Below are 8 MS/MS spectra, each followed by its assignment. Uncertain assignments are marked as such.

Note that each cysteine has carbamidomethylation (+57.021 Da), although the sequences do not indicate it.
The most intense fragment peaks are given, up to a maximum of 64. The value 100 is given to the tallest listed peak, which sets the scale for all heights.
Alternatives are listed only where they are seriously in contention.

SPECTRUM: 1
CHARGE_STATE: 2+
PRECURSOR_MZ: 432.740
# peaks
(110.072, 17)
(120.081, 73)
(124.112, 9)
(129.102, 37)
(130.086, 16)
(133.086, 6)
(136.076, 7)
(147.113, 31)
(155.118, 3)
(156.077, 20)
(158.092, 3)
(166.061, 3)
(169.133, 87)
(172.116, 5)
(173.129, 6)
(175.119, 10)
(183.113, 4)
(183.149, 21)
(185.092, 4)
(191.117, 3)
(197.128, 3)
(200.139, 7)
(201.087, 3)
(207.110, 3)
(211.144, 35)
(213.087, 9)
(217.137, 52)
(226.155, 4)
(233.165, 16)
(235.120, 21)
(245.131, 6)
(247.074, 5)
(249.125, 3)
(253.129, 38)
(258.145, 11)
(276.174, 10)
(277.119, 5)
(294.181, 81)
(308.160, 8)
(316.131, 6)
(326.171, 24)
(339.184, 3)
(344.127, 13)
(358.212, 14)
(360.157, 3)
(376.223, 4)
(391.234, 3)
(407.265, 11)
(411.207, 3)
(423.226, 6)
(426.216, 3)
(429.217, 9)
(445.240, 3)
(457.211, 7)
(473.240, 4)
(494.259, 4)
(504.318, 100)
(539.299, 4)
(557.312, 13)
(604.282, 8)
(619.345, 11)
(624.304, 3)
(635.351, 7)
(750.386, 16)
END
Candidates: {"IMDPLFK with an M+1 precursor": "very high, 99%"}
Fragment assignments: 504.318 (y4) | 294.181 (y2) | 120.081 (immonium F) | 217.137 (a2) | 129.102 (y1-H2O) | 211.144 (internal-PL) | 147.113 (y1) | 326.171 (internal-DPL) | 183.149 (internal-PL-CO) | 130.086 (y1-NH3) | 750.386 (y6) | 358.212 (internal-PLF) | 344.127 (internal-MDP) | 407.265 (y3) | 619.345 (y5) | 213.087 (internal-DP) | 429.217 (a4) | 457.211 (b4) | 245.131 (b2) | 247.074 (internal-MD) | 473.240 (internal-DPLF) | 185.092 (internal-DP-CO) | 360.157 (b3)

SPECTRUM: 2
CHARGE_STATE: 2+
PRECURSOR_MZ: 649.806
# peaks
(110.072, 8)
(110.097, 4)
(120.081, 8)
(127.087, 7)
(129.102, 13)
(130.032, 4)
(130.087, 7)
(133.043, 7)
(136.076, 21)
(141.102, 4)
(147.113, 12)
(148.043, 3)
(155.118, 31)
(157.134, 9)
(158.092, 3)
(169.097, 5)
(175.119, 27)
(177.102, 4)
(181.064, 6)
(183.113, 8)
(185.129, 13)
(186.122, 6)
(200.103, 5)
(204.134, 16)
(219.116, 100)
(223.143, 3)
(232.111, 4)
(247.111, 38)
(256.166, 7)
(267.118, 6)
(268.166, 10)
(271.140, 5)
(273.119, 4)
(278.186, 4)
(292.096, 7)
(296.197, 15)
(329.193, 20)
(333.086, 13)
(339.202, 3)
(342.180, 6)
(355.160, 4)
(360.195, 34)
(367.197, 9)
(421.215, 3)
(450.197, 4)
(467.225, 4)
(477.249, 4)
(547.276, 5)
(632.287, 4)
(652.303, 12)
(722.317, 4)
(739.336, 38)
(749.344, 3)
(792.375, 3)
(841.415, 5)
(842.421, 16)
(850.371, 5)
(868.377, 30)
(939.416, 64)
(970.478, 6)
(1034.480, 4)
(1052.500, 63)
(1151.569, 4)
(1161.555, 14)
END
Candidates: {"M[+15.9949]VLAESGQYER": "very high, 99%"}
Fragment assignments: 219.116 (a2) | 939.416 (y8) | 1052.500 (y9) | 739.336 (y6) | 247.111 (b2) | 360.195 (b3) | 868.377 (y7) | 175.119 (y1) | 136.076 (immonium Y) | 296.197 (b3-CH4SO) | 185.129 (internal-LA) | 652.303 (y5) | 157.134 (internal-LA-CO) | 183.113 (b2-CH4SO) | 342.180 (b3-H2O) | 850.371 (y7-H2O) | 1034.480 (y9-H2O) | 1151.569 (y10) | 273.119 (internal-SGQ) | 467.225 (y3) | 722.317 (y6-NH3) | 450.197 (y3-NH3) | 158.092 (y1-NH3)

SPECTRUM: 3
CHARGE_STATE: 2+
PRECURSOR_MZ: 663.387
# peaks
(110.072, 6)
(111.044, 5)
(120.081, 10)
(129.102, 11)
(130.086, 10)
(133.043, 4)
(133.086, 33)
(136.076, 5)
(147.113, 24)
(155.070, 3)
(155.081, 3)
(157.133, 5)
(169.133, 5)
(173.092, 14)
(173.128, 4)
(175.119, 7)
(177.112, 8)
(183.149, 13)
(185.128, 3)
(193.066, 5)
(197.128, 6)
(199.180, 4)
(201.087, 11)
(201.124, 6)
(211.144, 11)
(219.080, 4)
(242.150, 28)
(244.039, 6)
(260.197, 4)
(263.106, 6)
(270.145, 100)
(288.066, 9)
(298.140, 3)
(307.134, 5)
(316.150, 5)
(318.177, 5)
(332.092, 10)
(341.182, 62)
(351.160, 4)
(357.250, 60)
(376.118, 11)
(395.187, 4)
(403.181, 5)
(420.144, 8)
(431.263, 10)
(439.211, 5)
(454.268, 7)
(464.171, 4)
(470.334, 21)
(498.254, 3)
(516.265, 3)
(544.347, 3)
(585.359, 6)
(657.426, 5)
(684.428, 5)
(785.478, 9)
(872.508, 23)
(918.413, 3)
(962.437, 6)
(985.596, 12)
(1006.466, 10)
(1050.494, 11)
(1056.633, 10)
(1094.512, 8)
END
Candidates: {"[+27.9949]-AGLALSTVDLPIK": "high, 85%"}
Fragment assignments: 270.145 (b3) | 341.182 (b4) | 357.250 (y3) | 242.150 (a3) | 147.113 (y1) | 872.508 (y8) | 470.334 (y4) | 183.149 (internal-LP-CO) | 985.596 (y9) | 211.144 (internal-LP) | 129.102 (y1-H2O) | 1056.633 (y10) | 130.086 (y1-NH3) | 785.478 (y7) | 454.268 (b5) | 201.124 (internal-LS) | 585.359 (y5) | 316.150 (internal-TVD) | 403.181 (internal-STVD) | 157.133 (internal-LA-CO) | 684.428 (y6) | 260.197 (y2) | 173.128 (internal-LS-CO) | 185.128 (internal-LA) | 298.140 (internal-TVD-H2O)

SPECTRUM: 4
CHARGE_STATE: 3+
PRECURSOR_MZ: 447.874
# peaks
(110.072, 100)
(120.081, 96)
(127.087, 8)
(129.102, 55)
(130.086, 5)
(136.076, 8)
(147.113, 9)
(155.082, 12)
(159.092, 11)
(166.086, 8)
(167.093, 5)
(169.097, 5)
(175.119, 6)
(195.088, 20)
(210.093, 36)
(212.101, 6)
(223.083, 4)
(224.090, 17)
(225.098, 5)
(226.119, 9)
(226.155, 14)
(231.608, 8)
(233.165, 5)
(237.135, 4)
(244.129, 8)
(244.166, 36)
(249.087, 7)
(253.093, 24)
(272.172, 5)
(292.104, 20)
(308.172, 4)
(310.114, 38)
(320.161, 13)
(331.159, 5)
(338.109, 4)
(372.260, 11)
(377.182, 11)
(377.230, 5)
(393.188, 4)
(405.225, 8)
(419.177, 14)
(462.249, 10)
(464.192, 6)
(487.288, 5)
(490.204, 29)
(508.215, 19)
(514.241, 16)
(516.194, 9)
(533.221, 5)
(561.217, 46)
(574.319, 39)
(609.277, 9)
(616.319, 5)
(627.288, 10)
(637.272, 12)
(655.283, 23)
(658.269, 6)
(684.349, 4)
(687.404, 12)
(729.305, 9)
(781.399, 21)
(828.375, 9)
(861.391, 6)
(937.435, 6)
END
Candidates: {"HGDHNPAVHGPGF": "very high, 99%"}
Fragment assignments: 110.072 (immonium H) | 120.081 (immonium F) | 561.217 (b5) | 310.114 (b3) | 253.093 (internal-DH) | 781.399 (y8) | 195.088 (b2) | 292.104 (b3-H2O) | 224.090 (b4 2+) | 514.241 (y5) | 320.161 (y3) | 155.082 (internal-GP) | 377.182 (y4) | 462.249 (internal-PAVHG) | 828.375 (b8) | 729.305 (b7) | 405.225 (internal-PAVH) | 127.087 (internal-GP-CO) | 166.086 (y1) | 212.101 (internal-NP) | 658.269 (b6) | 464.192 (internal-DHNP) | 533.221 (a5) | 169.097 (internal-PA) | 225.098 (internal-DH-CO) | 167.093 (a2) | 684.349 (y7) | 237.135 (internal-VH) | 308.172 (internal-AVH)

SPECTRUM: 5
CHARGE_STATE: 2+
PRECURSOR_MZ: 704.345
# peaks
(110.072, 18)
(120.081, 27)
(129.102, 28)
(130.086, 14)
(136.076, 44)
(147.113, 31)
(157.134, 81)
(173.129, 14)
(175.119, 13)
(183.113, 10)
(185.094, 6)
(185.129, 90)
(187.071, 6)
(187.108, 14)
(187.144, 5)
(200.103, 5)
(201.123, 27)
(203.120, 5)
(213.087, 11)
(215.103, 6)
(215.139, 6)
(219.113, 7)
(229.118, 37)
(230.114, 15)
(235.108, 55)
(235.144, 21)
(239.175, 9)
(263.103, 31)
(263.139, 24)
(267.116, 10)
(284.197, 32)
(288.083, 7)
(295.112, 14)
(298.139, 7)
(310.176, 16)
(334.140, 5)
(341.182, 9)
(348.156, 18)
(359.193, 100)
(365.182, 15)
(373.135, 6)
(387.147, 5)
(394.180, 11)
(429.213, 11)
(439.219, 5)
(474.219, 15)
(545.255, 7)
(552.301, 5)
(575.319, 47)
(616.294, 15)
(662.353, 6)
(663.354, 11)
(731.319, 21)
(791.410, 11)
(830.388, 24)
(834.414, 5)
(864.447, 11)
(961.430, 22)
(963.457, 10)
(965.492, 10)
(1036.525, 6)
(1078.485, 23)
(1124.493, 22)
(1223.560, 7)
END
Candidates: {"AIVYMVDAADPDK": "very high, 99%"}
Fragment assignments: 359.193 (y3) | 185.129 (b2) | 157.134 (a2) | 136.076 (immonium Y) | 284.197 (b3) | 147.113 (y1) | 129.102 (y1-H2O) | 263.139 (internal-VY) | 830.388 (y8) | 961.430 (y9) | 1124.493 (y10) | 235.144 (internal-VY-CO) | 731.319 (y7) | 616.294 (y6) | 474.219 (y4) | 295.112 (internal-YM) | 187.108 (internal-VD-CO) | 130.086 (y1-NH3) | 213.087 (internal-DP) | 394.180 (internal-VYM) | 267.116 (internal-YM-CO) | 341.182 (y3-H2O) | 545.255 (y5) | 1223.560 (y11) | 373.135 (internal-DAAD) | 215.103 (internal-VD) | 187.071 (internal-DA) | 185.094 (internal-DP-CO)

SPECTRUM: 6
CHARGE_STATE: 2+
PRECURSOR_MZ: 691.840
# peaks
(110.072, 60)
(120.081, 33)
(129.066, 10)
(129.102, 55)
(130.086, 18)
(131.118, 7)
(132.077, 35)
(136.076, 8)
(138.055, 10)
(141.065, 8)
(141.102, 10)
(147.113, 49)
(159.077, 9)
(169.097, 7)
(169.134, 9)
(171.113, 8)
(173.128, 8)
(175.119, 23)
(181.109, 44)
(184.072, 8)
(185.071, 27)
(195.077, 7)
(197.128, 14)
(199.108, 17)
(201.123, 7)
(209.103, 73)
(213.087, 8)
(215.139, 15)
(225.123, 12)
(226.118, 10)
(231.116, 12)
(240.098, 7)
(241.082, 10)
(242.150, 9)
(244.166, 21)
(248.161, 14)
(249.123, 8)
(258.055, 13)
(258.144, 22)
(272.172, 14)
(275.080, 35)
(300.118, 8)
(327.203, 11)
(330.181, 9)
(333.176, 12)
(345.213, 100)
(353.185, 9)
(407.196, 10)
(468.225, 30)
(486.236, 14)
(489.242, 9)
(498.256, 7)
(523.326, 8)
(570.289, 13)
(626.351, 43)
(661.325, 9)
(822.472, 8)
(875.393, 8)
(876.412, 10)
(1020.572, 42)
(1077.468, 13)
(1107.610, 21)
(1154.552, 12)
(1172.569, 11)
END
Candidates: {"NCSPTGLETFKK with an M+1 precursor": "moderate, 70%"}
Fragment assignments: 129.102 (y1-H2O) | 147.113 (y1) | 1020.572 (y9) | 275.080 (b2) | 120.081 (immonium F) | 1107.610 (y10) | 130.086 (y1-NH3) | 258.055 (b2-NH3) | 822.472 (y7) | 523.326 (y4)

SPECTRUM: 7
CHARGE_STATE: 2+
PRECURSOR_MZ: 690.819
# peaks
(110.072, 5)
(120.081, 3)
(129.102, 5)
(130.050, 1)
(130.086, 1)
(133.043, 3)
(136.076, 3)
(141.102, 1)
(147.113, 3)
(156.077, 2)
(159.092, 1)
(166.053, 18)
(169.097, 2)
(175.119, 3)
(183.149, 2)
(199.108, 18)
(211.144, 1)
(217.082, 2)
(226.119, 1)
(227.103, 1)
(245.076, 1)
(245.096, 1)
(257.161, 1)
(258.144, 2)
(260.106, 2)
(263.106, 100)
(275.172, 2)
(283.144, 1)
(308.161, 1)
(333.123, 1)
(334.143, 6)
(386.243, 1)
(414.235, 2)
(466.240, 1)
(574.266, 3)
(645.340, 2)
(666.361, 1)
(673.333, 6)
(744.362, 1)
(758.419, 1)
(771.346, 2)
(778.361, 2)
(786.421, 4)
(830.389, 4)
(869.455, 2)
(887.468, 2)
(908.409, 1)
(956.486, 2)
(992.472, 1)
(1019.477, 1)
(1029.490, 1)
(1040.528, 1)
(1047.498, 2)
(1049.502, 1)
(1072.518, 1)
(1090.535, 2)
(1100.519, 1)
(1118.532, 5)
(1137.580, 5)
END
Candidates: {"KGEVCVLTCAPM[+15.9949]": "very high, 99%"}
Fragment assignments: 263.106 (y2) | 166.053 (y1) | 199.108 (y2-CH4SO) | 673.333 (b6) | 334.143 (y3) | 1118.532 (b10) | 786.421 (b7) | 133.043 (immonium C(cam)) | 574.266 (b5) | 260.106 (internal-VC) | 869.455 (b8-H2O) | 414.235 (b4) | 169.097 (b2-NH3) | 645.340 (a6) | 1090.535 (a10) | 887.468 (b8) | 1047.498 (b9) | 333.123 (internal-TCA) | 245.096 (y2-H2O) | 758.419 (a7) | 1100.519 (b10-H2O) | 1029.490 (b9-H2O)

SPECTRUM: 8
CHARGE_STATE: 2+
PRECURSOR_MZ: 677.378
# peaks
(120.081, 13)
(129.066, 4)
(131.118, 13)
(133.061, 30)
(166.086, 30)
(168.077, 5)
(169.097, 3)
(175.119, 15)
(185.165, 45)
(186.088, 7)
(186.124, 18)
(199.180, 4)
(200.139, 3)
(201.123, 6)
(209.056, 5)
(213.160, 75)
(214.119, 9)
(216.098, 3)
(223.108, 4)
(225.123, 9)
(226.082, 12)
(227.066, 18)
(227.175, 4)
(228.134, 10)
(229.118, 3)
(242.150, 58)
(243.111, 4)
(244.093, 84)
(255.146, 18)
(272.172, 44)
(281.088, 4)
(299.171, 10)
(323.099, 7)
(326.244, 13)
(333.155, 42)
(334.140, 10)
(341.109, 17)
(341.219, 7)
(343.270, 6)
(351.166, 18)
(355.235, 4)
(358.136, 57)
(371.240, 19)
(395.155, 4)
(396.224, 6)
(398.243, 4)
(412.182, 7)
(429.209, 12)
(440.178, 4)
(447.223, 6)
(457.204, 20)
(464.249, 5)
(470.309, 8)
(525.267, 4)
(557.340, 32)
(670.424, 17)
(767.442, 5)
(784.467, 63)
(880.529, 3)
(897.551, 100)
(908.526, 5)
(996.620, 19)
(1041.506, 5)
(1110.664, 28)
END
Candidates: {"DQNVINLSVVPR": "very high, 99%"}
Fragment assignments: 897.551 (y8) | 244.093 (b2) | 213.160 (internal-VI) | 784.467 (y7) | 358.136 (b3) | 185.165 (internal-VI-CO) | 272.172 (y2) | 557.340 (y5) | 1110.664 (y10) | 457.204 (b4) | 371.240 (y3) | 996.620 (y9) | 227.066 (b2-NH3) | 255.146 (y2-NH3) | 186.124 (internal-NV-CO) | 670.424 (y6) | 341.109 (b3-NH3) | 175.119 (y1) | 429.209 (a4) | 226.082 (b2-H2O) | 228.134 (internal-IN) | 214.119 (internal-NV) | 470.309 (y4) | 341.219 (internal-INL) | 201.123 (internal-LS) | 767.442 (y7-NH3) | 440.178 (b4-NH3) | 243.111 (internal-QN) | 216.098 (a2) | 200.139 (internal-IN-CO) | 880.529 (y8-NH3)

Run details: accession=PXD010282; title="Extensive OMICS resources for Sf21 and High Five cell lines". The study's record names Spodoptera frugiperda and Trichoplusia ni. The peptides result from digestion with trypsin. The software merged each recognised isotope cluster into one peak at charge 1.